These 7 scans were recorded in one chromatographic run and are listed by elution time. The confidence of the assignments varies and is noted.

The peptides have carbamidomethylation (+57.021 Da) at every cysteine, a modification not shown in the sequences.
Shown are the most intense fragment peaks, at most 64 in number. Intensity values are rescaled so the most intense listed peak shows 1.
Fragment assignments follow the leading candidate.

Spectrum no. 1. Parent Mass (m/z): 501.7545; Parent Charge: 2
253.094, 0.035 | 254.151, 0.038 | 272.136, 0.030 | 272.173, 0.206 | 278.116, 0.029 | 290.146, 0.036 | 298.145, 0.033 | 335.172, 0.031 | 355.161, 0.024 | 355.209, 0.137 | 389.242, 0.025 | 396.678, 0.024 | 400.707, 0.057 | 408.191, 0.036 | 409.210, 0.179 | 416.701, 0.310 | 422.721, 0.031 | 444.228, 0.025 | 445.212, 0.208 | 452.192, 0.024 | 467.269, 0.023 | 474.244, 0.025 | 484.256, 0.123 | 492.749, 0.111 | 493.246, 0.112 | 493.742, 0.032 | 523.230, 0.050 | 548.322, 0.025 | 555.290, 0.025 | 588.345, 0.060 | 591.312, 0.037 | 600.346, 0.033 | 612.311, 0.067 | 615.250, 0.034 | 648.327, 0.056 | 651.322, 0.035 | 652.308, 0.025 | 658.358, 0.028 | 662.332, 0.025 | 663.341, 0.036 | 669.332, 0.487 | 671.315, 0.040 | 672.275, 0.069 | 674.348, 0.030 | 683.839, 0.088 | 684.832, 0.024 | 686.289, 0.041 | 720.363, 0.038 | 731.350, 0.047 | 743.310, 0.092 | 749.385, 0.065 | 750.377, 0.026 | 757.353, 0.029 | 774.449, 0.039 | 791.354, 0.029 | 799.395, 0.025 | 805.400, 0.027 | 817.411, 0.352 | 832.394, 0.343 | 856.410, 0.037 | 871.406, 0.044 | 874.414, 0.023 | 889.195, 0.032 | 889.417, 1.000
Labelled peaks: 355.209: y3 +HAK; 484.256: y4 +E; 612.311: y5 +Q; 669.332: y6 +G; 335.172: y6++; 832.394: y7 +Y; 416.701: y7++; 889.417: y8 +G; 445.212: y8++; 298.145: y5-NH3++; 651.322: y6-H2O; 652.308: y6-NH3; 408.191: y7-NH3++; 871.406: y8-H2O; 492.749: precursor-H2O++; 493.246: precursor-NH3++; 278.116: internal GYG; 452.192: internal GQEH
Match: IGYGQEHAK
Confidence in the match: 99%
PTMs: none
Organism: Myxococcus xanthus
Neutral mass: 1001.494 Da
Order not fixed by the main ion series: H7-K9

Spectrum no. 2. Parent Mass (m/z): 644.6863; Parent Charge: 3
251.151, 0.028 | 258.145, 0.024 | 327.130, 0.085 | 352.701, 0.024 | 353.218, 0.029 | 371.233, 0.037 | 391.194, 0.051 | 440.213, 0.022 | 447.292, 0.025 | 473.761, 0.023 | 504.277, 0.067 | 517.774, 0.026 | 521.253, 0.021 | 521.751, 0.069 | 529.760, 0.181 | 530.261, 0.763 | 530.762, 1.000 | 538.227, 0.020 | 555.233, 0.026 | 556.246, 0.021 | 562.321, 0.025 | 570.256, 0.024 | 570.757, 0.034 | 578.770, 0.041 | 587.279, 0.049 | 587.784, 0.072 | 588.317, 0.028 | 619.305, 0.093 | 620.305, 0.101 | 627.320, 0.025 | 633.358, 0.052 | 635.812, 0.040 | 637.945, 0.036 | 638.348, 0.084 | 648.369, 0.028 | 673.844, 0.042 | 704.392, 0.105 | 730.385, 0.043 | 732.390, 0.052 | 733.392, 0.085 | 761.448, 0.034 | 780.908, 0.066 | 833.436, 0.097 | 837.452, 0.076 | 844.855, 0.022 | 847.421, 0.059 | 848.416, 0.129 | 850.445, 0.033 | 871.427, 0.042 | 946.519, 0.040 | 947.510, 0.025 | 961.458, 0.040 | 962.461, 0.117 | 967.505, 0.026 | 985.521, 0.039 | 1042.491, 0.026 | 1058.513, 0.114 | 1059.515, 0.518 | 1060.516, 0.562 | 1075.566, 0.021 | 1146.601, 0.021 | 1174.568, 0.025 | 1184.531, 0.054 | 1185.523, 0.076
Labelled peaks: 447.292: y4; 562.321: y5 +D; 633.358: y6 +A; 704.392: y7 +A; 352.701: y7++; 833.436: y8 +E; 946.519: y9 +L; 473.761: y9++; 1075.566: y10 +E; 1146.601: y11 +A; 673.844: y13++ +AE; 730.385: y14++ +L; 780.908: y15++ +T; 837.452: y16++ +L; 258.145: b2 +EK; 371.233: b3 +L; 985.521: b9; 353.218: b3-H2O; 967.505: b9-H2O; 638.348: precursor-H2O+++
Match: EKLTLAEAELEAADKTAK isolated at M+1
Confidence in the match: 99%
PTMs: none
Organism: Myxococcus xanthus
Neutral mass: 1931.037 Da (M+1 peak)
Order not fixed by the main ion series: E1-K2, A6-E7, K15-K18

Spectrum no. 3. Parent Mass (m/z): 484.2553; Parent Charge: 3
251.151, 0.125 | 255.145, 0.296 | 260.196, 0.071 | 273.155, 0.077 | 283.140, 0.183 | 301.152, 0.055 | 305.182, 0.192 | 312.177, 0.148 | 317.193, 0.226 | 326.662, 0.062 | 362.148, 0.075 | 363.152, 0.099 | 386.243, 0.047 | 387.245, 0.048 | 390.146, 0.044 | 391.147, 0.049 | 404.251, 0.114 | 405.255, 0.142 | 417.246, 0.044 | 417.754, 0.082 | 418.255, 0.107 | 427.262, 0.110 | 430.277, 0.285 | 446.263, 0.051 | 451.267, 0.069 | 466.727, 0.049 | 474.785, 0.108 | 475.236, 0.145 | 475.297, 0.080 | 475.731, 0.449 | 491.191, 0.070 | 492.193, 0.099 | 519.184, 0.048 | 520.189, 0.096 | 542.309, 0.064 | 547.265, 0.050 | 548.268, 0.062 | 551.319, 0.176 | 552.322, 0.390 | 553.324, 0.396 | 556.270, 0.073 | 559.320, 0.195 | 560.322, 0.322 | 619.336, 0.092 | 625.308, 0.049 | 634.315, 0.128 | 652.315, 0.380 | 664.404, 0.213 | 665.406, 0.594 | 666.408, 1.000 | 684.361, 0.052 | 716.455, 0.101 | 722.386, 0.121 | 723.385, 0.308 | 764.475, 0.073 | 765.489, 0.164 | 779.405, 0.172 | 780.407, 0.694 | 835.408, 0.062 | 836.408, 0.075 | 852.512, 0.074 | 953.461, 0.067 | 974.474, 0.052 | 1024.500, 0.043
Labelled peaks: 312.177: y2 +HR; 652.315: y5 +PQD; 326.662: y5++; 953.461: y8 +GML; 1024.500: y9 +A; 548.268: y10++ +A
Match: ALAVAAGMLPQDHR isolated at M+1
Confidence in the match: 50%
Neutral mass: 1449.744 Da (M+1 peak)

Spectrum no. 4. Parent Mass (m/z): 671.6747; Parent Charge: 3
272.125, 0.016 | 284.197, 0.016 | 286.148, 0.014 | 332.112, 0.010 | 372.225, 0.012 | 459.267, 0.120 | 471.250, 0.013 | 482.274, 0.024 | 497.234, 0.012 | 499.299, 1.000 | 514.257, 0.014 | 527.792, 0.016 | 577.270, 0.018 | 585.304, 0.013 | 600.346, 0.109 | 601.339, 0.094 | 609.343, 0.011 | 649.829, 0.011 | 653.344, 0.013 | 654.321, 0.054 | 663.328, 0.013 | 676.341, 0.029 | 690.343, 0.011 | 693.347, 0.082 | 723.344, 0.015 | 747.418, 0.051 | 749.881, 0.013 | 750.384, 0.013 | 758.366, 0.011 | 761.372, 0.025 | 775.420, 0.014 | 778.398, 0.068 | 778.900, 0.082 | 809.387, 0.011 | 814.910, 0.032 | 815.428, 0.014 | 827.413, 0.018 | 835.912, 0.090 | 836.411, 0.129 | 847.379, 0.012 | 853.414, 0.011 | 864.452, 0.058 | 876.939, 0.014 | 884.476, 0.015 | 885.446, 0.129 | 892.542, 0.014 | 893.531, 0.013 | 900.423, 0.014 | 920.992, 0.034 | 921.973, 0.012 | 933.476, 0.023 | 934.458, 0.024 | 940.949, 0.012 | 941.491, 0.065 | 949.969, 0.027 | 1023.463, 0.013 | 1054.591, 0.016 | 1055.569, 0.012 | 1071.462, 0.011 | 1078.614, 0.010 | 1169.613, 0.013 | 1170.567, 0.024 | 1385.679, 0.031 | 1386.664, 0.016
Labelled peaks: 600.346: y5; 747.418: y6 +F; 884.476: y7 +H; 941.491: y8 +G; 471.250: y8++; 1054.591: y9 +I; 527.792: y9++; 1169.613: y10 +D; 585.304: y10++; 649.829: y11++ +E; 1385.679: y12 +S; 693.347: y12++; 749.881: y13++ +I; 778.398: y14++ +G; 835.912: y15++ +D; 885.446: y16++ +V; 949.969: y17++ +E; 514.257: b5; 827.413: y15-NH3++; 876.939: y16-NH3++; 940.949: y17-H2O++; 272.125: internal VDG; 332.112: internal SED; 750.384: y13++ 13C; 778.900: y14++ 13C; 836.411: y15++ 13C
Match: LEVDGISEDIGHFPQSLR isolated at M+1
Confidence in the match: 99%
PTMs: none
Organism: Myxococcus xanthus
Neutral mass: 2012.002 Da (M+1 peak)
Order not fixed by the main ion series: P14-R18

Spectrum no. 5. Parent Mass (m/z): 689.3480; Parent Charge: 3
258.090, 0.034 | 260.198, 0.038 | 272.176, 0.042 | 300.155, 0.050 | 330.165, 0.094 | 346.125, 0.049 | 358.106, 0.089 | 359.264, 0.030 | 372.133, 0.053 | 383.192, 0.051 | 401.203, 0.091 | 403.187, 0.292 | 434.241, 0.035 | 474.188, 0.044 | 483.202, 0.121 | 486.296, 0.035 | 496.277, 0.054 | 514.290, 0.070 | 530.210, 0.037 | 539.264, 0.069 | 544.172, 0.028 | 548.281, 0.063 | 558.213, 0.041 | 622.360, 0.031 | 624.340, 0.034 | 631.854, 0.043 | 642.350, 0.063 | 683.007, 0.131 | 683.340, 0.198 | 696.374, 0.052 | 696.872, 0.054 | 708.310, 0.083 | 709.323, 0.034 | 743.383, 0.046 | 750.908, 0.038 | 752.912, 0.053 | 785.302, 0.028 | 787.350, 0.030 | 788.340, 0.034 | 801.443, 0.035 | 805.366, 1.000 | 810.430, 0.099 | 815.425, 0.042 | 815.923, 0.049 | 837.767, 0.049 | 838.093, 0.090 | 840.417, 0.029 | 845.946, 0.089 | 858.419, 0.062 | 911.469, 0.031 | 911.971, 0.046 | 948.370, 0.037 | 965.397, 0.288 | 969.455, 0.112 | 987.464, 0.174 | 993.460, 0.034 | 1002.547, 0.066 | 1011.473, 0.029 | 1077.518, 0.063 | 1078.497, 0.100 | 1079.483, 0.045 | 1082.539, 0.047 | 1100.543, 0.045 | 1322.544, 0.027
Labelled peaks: 260.198: y2 +IK; 359.264: y3 +V; 1002.547: y9; 631.854: y11++ +FL; 696.374: y12++ +E; 752.912: y13++ +I; 810.430: y14++ +D; 845.946: y15++ +A; 911.469: y16++ +M; 358.106: b3-NH3; 544.172: b5-NH3; 683.007: precursor-H2O+++; 683.340: precursor-NH3+++; 696.872: y12++ 13C; 911.971: y16++ 13C
Match: QDMADIEFLGEKDVDVIK isolated at M+1
Confidence in the match: 90%
PTMs: none
Organism: Myxococcus xanthus
Neutral mass: 2065.022 Da (M+1 peak)
Order not fixed by the main ion series: Q1-D2, F8-L9, G10-D15, I17-K18

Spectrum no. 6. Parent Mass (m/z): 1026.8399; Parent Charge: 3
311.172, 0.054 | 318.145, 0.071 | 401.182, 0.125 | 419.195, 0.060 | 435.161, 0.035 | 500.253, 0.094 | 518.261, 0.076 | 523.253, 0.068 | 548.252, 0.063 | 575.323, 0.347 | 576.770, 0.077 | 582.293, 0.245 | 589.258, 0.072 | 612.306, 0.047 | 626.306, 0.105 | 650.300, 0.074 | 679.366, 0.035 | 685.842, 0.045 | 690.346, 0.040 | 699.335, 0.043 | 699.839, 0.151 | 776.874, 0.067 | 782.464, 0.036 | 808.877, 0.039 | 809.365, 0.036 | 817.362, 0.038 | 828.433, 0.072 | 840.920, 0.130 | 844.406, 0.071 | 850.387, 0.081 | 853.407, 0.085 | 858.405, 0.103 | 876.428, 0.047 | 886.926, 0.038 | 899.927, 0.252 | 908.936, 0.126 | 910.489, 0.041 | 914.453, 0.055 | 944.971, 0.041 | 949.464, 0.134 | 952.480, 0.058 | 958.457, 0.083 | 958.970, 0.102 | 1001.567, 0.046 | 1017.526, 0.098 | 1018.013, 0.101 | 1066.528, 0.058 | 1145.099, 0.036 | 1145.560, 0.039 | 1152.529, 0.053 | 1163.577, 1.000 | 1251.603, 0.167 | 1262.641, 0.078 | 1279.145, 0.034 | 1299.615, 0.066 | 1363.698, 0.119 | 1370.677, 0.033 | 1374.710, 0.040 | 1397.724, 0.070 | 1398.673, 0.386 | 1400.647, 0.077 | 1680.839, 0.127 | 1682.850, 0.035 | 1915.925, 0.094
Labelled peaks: 575.323: y5; 690.346: y6 +D; 853.407: y7 +Y; 952.480: y8 +V; 1066.528: y9 +N; 1163.577: y10 +P; 582.293: y10++; 1262.641: y11 +V; 1363.698: y12 +T; 1680.839: y15 +PGY; 840.920: y15++; 914.453: y16++ +F; 311.172: b4; 523.253: b6 +PN[Deamidated]; 548.252: b11++; 1152.529: b12 +G; 576.770: b12++; 1251.603: b13 +V; 626.306: b13++; 1398.673: b14 +F; 699.839: b14++; 776.874: b16++ +PG; 858.405: b17++ +Y; 908.936: b18++ +T; 1915.925: b19 +V; 958.457: b19++; 1145.560: y10-H2O; 876.428: b9-NH3; 899.927: b18-H2O++; 949.464: b19-H2O++; 1370.677: a14; 318.145: internal PGY; 419.195: internal PGYT; 518.261: internal PGYTV; 589.258: internal PNVYD
Match: VPGGPN[Deamidated]VRDDSGVFPGYTVPNVYDPMISK
Confidence in the match: 85%
PTMs: deamidation on N6
Organism: Myxococcus xanthus
Neutral mass: 3077.498 Da
Order not fixed by the main ion series: V1-G4, P5-N6, V7-S11, P15-G16, P25-K29

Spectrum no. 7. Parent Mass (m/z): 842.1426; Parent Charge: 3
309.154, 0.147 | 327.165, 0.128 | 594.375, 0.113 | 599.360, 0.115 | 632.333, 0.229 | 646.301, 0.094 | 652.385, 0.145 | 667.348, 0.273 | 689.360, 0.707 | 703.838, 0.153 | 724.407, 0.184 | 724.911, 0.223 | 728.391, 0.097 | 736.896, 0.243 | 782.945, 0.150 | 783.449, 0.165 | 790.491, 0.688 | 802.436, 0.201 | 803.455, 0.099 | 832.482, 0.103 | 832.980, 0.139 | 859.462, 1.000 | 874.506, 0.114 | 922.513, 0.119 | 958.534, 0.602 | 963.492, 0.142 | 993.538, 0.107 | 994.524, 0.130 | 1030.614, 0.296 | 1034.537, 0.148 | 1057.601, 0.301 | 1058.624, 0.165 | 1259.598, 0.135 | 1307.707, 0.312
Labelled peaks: 632.333: y6; 689.360: y7 +G; 802.436: y8 +L; 859.462: y9 +G; 958.534: y10 +V; 1057.601: y11 +V; 1307.707: y13 +SY; 594.375: b6; 790.491: b8 +PV; 782.945: b15++; 832.482: b16++ +V; 599.360: b12-H2O++; 724.407: b14-H2O++; 309.154: internal PQT-H2O; 327.165: internal PQT; 724.911: b14-H2O++ 13C; 783.449: b15++ 13C; 832.980: b16++ 13C
Match: GRPAVLPVPQTVSYVVGLGSEAVAR isolated at M+2
Confidence in the match: 90%
PTMs: none
Organism: Myxococcus xanthus
Neutral mass: 2523.406 Da (M+2 peak)
Order not fixed by the main ion series: G1-L6, P7-V8, P9-V12, S13-Y14, S20-R25

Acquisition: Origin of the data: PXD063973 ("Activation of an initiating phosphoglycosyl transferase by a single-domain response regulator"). Biological source: Myxococcus xanthus DK 1622. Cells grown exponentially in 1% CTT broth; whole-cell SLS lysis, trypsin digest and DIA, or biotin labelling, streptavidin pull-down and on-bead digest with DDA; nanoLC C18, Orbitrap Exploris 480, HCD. The sample: strain: DK1622 background; material: cells. Proteolytic enzyme: trypsin. The mass spectrometer used was Orbitrap Exploris 480, with HCD as the fragmentation method.